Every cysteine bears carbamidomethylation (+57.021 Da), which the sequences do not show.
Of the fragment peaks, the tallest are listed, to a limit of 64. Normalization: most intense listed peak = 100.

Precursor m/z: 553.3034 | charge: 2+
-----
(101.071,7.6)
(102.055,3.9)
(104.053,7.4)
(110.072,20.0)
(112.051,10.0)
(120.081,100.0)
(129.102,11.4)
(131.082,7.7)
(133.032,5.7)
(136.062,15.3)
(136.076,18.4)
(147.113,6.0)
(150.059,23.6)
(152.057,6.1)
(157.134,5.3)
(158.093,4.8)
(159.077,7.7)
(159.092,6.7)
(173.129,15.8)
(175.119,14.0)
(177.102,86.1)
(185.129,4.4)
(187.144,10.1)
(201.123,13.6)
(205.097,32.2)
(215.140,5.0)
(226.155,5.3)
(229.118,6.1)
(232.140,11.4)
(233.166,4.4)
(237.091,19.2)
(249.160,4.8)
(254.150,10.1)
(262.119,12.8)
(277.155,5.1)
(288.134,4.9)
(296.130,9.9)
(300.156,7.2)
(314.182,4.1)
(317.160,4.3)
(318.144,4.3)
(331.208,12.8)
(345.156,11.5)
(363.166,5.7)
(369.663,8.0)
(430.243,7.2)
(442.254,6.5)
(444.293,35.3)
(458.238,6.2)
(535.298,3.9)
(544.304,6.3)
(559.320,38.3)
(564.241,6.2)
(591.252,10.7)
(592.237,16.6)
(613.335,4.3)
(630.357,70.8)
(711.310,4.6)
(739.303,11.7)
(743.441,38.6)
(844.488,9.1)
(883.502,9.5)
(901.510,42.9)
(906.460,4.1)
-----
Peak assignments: 175.119: y1 +R, 232.140: y2 +G, 331.208: y3 +V, 444.293: y4 +I, 559.320: y5 +D, 630.357: y6 +A, 743.441: y7 +L, 844.488: y8 +T, 901.510: y9 +G, 205.097: b2 +GF, 262.119: b3 +G, 363.166: b4 +T, 158.093: y1-NH3, 314.182: y3-NH3, 613.335: y6-NH3, 883.502: y9-H2O, 442.254: y9-H2O 2+, 345.156: b4-H2O, 458.238: b5-H2O, 177.102: a2, 131.082: int(GT-CO), 157.134: int(LA-CO), 159.077: int(GT), 185.129: int(LA), 187.144: int(TL-CO), 201.123: int(DI-CO), 215.140: int(TL), 229.118: int(DI), 300.156: int(LAD), 120.081: imm(F)
Candidate sequences: {"GFGTLADIVGR": "secure"}
Formula: C49H80N14O15
Calculated monoisotopic mass: 1104.5928 Da
Precursor error: -0.5 ppm
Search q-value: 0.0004
Source protein: Inorganic phosphate transporter PHO84 (PHO84, P25297)
Residues: 121-131
Measured neutral mass: 1104.592 Da
Peptide ends: one end was not made by the enzyme

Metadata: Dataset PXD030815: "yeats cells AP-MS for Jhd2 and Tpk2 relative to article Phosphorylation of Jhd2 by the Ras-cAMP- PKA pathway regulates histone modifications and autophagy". Taxonomy: Saccharomyces cerevisiae. Experimental condition: material: affinity-purified protein complexes from cell lysate; medium: YPD rich medium; time: grown to OD600 1.0; extract: anti-FLAG or IgG bead affinity purification, on-bead trypsin digest. The protein sample was treated with trypsin for digestion. Acquisition: HCD on Q Exactive HF.